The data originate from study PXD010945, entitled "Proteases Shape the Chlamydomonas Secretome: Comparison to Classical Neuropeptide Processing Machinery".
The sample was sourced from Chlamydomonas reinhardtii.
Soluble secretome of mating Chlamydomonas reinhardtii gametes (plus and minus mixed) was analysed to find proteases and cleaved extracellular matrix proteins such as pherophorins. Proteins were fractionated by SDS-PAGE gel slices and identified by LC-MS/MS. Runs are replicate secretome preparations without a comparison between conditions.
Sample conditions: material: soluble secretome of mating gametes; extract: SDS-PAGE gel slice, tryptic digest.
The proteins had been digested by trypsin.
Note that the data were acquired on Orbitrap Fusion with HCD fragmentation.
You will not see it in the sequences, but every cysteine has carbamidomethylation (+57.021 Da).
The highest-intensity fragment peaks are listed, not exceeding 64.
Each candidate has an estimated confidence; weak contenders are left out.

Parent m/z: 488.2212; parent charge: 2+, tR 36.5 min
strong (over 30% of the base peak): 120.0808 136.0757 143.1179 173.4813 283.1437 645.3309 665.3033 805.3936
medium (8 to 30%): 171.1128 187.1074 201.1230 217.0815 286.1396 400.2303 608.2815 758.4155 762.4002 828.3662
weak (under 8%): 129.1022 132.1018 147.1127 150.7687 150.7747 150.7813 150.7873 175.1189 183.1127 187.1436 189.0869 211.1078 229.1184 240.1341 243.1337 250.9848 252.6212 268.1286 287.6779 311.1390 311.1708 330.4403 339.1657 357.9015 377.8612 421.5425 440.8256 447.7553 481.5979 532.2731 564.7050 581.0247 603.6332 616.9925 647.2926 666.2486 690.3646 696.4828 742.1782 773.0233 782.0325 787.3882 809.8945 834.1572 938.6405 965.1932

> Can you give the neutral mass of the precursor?
Evaluating 2 × (m/z − 1.00728) gives 974.428 Da.

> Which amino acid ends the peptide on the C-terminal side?
That is arginine (R).

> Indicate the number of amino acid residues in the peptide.
Length: 8 residues.

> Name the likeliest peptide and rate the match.
FYGSCVSR, 0.95

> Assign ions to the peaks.
120.0808	immonium F
136.0757	immonium Y
175.1189	y(1)
283.1437	a(2)
311.1390	b(2)
608.2815	y(5)
647.2926	y(6)-H2O
665.3033	y(6)
828.3662	y(7)

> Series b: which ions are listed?
b2.

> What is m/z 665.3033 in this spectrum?
Identity of m/z 665.3033: y(6) - the last 6 residues (GSCVSR), charge 1+.